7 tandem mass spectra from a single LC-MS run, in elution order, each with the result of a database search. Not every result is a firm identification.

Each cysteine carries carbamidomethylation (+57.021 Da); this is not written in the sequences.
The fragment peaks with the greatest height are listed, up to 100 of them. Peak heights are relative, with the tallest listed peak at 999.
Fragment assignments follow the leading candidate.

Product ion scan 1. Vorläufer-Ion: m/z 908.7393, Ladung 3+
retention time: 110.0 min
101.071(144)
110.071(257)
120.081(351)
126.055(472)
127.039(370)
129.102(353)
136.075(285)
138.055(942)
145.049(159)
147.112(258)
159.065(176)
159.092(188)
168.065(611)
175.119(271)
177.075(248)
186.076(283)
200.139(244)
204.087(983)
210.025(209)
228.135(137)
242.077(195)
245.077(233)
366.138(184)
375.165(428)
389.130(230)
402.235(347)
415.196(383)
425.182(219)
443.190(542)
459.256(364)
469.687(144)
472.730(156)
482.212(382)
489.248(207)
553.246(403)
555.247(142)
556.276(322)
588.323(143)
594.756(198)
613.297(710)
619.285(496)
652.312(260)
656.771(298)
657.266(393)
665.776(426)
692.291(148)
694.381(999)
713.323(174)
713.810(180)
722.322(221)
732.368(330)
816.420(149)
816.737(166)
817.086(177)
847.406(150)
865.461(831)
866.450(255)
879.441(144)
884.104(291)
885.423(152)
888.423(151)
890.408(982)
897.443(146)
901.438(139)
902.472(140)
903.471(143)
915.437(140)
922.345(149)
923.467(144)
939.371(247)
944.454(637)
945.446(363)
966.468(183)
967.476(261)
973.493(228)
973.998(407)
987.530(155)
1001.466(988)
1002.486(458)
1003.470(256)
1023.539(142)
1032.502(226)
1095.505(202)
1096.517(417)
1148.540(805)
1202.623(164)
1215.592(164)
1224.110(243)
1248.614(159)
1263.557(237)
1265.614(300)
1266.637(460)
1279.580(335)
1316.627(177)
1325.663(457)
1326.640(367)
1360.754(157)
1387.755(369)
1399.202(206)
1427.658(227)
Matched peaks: none
Suggested sequence: none found

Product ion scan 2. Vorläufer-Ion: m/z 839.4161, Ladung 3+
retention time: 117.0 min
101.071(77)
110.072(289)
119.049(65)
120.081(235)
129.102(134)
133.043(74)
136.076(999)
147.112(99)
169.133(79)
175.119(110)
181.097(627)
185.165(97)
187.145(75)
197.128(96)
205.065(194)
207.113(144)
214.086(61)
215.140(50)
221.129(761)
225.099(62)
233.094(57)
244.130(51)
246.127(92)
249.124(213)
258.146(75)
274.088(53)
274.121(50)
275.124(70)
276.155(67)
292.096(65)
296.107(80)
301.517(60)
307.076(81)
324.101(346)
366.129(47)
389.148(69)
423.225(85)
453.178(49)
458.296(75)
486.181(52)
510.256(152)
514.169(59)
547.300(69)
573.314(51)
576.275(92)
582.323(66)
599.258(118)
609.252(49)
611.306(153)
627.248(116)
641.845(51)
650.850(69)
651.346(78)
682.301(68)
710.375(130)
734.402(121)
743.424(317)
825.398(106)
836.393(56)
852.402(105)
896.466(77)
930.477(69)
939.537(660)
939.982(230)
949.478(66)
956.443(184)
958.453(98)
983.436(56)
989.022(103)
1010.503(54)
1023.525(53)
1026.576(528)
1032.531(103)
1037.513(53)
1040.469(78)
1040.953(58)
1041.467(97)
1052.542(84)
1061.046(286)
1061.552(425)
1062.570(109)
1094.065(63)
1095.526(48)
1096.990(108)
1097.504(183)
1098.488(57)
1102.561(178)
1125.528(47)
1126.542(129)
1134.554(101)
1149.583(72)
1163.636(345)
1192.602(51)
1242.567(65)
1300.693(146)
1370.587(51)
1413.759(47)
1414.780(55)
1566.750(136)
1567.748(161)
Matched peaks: 175.119 is y1+ | 547.300 is y4+ | 743.424 is y6+ | 939.537 is y8+ | 1026.576 is y9+ | 1163.636 is y10+ | 582.323 is y10++ | 1300.693 is y11+ | 650.850 is y11++ | 1413.759 is y12+ | 989.022 is y17++ | 1032.531 is y18++ | 1061.046 is y19++ | 1134.554 is y20++ | 249.124 is b2+ | 453.178 is b4+ | 573.314 is y10-H2O++ | 641.845 is y11-H2O++ | 930.477 is y16-H2O++ | 1023.525 is y18-H2O++ | 1052.542 is y19-NH3++ | 1102.561 is y20-CH4SO++ | 221.129 is a2+ | 169.133 is internal PV-CO | 197.128 is internal PV | 205.065 is internal M[Oxidation]G | 225.099 is internal HS | 244.130 is internal GSV | 275.124 is internal HH | 292.096 is internal M[Oxidation]GS | 366.129 is internal SDY | 110.072 is imm. H | 120.081 is imm. F | 133.043 is imm. C(cam) | 136.076 is imm. Y | 651.346 is y11++ iso1 | 1061.552 is y19++ iso1
Suggested sequence: TFM[Oxidation]GSVSDYVLHHSPVPVLVCR
Confidence in the match: 0.99
Other contenders: -

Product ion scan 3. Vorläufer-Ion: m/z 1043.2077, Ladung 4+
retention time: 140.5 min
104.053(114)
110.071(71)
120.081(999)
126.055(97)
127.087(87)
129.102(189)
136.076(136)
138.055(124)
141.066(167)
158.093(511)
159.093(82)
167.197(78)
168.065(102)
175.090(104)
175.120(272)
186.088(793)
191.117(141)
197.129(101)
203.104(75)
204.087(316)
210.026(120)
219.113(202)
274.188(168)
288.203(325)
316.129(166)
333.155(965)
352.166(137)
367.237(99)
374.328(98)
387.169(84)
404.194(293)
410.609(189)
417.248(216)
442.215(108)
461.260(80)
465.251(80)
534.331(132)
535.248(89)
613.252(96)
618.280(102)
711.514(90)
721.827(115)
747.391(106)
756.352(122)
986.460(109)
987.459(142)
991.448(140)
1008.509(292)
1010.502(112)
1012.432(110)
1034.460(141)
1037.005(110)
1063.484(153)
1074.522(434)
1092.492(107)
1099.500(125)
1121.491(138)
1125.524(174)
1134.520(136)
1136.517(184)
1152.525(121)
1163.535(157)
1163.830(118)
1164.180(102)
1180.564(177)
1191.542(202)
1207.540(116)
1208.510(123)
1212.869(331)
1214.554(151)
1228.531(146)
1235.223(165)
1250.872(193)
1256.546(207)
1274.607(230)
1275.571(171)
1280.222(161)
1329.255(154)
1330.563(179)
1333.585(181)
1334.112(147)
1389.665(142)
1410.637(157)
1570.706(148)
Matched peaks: 175.120 is y1+ | 288.203 is y2+ | 417.248 is y3+ | 747.391 is y6+ | 1008.509 is y8+ | 1180.564 is y10+ | 1570.706 is y13+ | 991.448 is y25+++ | 1163.535 is y30+++ | 186.088 is b2+ | 333.155 is b3+ | 404.194 is b4+ | 316.129 is b3-NH3+ | 387.169 is b4-NH3+ | 158.093 is a2+ | 104.053 is imm. M | 110.071 is imm. H | 120.081 is imm. F | 136.076 is imm. Y
Suggested sequence: NAFAMFDADNTGHISEDYMKDLLENM[Oxidation]GDNFSKDEIR
Confidence in the match: 0.55
Other contenders: NAFAMFDADNTGHISEDYM[Oxidation]KDLLENMGDNFSKDEIR [0.25]; NAFAM[Oxidation]FDADNTGHISEDYMKDLLENMGDNFSKDEIR [0.10]
These differ only in where the modification sits.

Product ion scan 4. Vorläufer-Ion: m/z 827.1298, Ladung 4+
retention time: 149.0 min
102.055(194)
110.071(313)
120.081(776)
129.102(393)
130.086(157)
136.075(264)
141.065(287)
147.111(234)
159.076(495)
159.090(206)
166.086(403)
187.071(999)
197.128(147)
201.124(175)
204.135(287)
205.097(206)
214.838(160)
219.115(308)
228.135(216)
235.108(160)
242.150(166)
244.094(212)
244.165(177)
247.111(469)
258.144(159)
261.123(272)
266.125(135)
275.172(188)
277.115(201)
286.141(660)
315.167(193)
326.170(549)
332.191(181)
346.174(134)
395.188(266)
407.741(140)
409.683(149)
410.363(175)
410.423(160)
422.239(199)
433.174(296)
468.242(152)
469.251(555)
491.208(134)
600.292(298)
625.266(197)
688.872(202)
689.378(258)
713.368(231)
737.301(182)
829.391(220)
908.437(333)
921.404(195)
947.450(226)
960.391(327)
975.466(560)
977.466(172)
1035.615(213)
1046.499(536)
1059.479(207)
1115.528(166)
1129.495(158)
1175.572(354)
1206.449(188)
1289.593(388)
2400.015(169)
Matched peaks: 147.111 is y1+ | 204.135 is y2+ | 332.191 is y3+ | 469.251 is y4+ | 600.292 is y5+ | 713.368 is y6+ | 975.466 is y8+ | 1046.499 is y9+ | 1175.572 is y10+ | 1289.593 is y11+ | 187.071 is b2+ | 286.141 is b3+ | 433.174 is b4+ | 129.102 is y1-H2O+ | 130.086 is y1-NH3+ | 315.167 is y3-NH3+ | 468.242 is b5-CH4SO+ | 159.076 is a2+ | 258.144 is a3+ | 219.115 is internal VM[Oxidation]-CO | 228.135 is internal IN | 244.094 is internal NE | 247.111 is internal VM[Oxidation] | 266.125 is internal HQ | 277.115 is internal EF | 102.055 is imm. E | 110.071 is imm. H | 120.081 is imm. F
Suggested sequence: GEVM[Oxidation]VDEFVSHNM[Oxidation]PLGEINEAFDLMHQGK
Confidence in the match: 0.90
Other contenders: -

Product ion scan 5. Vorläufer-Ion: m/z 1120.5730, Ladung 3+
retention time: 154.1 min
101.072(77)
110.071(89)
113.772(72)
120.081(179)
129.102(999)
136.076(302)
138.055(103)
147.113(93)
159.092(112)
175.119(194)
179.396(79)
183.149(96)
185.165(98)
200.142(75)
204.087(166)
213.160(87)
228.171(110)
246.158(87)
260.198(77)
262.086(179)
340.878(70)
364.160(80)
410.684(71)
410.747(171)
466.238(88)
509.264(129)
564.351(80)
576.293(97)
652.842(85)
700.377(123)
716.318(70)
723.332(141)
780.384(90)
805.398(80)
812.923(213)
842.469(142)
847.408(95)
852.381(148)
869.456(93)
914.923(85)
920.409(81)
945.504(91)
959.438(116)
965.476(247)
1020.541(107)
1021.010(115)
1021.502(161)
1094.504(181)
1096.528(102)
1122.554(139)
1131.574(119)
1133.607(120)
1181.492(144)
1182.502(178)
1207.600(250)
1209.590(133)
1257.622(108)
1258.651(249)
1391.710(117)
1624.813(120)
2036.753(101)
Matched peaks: 147.113 is y1+ | 260.198 is y2+ | 576.293 is y5+ | 723.332 is y6+ | 852.381 is y7+ | 965.476 is y8+ | 1094.504 is y9+ | 1207.600 is y10+ | 1391.710 is y12+ | 213.160 is b2+ | 1133.607 is b21++ | 129.102 is y1-H2O+ | 185.165 is a2+ | 101.072 is imm. Q | 120.081 is imm. F
Suggested sequence: IVKPPGEKPDEFESSISQALLELEM[Oxidation]NSDLK
Confidence in the match: 0.90
Other contenders: -

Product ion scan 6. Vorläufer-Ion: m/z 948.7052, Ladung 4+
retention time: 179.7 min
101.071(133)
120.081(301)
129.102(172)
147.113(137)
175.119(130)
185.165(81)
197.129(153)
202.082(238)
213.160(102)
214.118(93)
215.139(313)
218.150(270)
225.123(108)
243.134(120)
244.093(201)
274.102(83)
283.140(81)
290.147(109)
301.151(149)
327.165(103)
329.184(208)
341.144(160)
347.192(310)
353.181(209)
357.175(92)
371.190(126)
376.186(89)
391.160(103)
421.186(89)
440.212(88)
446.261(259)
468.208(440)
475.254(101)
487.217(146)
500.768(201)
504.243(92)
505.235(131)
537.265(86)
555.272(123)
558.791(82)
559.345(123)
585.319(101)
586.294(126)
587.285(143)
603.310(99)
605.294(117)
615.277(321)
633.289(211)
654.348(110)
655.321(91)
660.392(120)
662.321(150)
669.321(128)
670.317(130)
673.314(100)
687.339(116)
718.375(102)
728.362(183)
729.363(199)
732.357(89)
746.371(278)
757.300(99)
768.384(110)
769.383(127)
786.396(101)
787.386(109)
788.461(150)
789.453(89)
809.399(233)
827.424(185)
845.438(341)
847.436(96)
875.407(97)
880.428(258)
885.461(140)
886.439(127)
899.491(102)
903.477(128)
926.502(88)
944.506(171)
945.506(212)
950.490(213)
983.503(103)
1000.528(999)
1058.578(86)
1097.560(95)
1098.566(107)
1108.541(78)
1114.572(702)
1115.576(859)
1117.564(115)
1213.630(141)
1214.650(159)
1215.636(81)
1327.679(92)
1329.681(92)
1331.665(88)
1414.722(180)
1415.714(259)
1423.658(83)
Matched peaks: 175.119 is y1+ | 290.147 is y2+ | 421.186 is y3+ | 662.321 is y5+ | 809.399 is y6+ | 880.428 is y7+ | 1108.541 is y9+ | 1423.658 is y12+ | 875.407 is y15++ | 301.151 is b3+ | 687.339 is b6+ | 283.140 is b3-H2O+ | 670.317 is b6-NH3+ | 101.071 is imm. Q | 120.081 is imm. F
Suggested sequence: VSNICLGTM[Oxidation]TFGQNTFAAIPTQADEDIAFQIMDR
Confidence in the match: 0.90
Other contenders: -

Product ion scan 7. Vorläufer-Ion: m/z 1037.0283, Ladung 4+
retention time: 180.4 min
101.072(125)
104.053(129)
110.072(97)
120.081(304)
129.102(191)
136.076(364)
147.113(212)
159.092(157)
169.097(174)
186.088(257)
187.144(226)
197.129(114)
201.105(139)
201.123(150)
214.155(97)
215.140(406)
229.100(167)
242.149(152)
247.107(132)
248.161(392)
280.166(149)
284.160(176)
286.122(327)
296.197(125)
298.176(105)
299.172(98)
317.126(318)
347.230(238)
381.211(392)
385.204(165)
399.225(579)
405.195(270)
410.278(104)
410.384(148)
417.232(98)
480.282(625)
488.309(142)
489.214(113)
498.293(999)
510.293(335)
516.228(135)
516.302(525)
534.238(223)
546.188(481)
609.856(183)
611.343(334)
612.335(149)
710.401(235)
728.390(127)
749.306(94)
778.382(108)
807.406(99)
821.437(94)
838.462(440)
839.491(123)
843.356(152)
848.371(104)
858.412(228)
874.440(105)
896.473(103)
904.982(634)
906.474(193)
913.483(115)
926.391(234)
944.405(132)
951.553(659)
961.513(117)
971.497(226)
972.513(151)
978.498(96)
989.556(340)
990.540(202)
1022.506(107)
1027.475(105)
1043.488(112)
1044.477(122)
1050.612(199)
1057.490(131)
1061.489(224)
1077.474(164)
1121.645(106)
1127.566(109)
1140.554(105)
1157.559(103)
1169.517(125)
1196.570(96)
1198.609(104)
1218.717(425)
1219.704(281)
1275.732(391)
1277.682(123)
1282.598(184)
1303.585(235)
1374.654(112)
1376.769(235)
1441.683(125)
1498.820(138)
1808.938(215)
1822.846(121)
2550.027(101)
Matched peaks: 147.113 is y1+ | 248.161 is y2+ | 347.230 is y3+ | 510.293 is y4+ | 611.343 is y5+ | 710.401 is y6+ | 838.462 is y7+ | 951.553 is y8+ | 1050.612 is y9+ | 1121.645 is y10+ | 1218.717 is y11+ | 609.856 is y11++ | 1275.732 is y12+ | 1376.769 is y13+ | 1808.938 is y17+ | 904.982 is y17++ | 961.513 is y18++ | 215.140 is b2+ | 417.232 is b4+ | 516.302 is b5+ | 728.390 is b7+ | 1061.489 is b10+ | 129.102 is y1-H2O+ | 821.437 is y7-NH3+ | 896.473 is y17-NH3++ | 197.129 is b2-H2O+ | 298.176 is b3-H2O+ | 399.225 is b4-H2O+ | 498.293 is b5-H2O+ | 1043.488 is b10-H2O+ | 1441.683 is b14-H2O+ | 187.144 is a2+ | 488.309 is a5+ | 169.097 is internal PA | 186.088 is internal GQ | 201.105 is internal PM-CO | 201.123 is internal TV | 214.155 is internal QI-CO | 229.100 is internal PM | 242.149 is internal QI | 286.122 is internal PMG | 299.172 is internal GQI | 317.126 is internal MGQ | 534.238 is internal PMGFT | 546.188 is internal PDM[Oxidation]GE | 101.072 is imm. Q | 104.053 is imm. M | 120.081 is imm. F | 136.076 is imm. Y
Suggested sequence: TLTTVPDM[Oxidation]GEPSLTLYTAMGQIPMGFTGPAVLQVTYVTK
Confidence in the match: 0.80
Other contenders: TLTTVPDMGEPSLTLYTAM[Oxidation]GQIPMGFTGPAVLQVTYVTK [0.20]
These differ only in where the modification sits.

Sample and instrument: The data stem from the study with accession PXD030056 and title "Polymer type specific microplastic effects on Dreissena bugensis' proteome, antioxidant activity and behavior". The sample was obtained from Dreissena rostriformis bugensis. The proteins underwent trypsin digestion. Instrument = Q Exactive HF-X.